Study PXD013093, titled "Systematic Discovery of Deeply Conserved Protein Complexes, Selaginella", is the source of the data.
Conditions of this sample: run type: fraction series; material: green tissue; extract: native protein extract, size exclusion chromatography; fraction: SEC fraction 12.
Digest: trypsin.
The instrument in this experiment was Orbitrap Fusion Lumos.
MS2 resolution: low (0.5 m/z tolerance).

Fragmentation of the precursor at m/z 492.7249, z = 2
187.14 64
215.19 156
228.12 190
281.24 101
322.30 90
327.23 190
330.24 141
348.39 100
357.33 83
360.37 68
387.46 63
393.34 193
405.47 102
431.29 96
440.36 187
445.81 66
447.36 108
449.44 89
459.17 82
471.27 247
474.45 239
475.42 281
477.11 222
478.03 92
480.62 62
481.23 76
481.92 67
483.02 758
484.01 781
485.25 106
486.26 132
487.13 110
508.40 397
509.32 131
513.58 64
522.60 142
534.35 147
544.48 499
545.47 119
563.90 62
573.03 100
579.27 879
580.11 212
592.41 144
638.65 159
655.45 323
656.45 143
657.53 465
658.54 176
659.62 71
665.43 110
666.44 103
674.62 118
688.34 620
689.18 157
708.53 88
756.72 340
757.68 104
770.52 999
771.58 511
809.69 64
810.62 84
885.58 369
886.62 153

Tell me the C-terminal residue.
It is arginine (R).

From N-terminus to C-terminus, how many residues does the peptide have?
The peptide has 8 residues.

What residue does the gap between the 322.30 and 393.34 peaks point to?
The gap amounts to 71.04; the matching residue is alanine (A) at residue mass 71.04.

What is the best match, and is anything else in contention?
  VDDFDAFR, 99%

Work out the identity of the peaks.
322.30: y2
393.34: y3
508.40: y4
655.45: y5
770.52: y6
885.58: y7
215.19: b2
330.24: b3
592.41: b5
187.14: a2
484.01: precursor-H2O^2+
509.32: y4 isotope
656.45: y5 isotope
771.58: y6 isotope
886.62: y7 isotope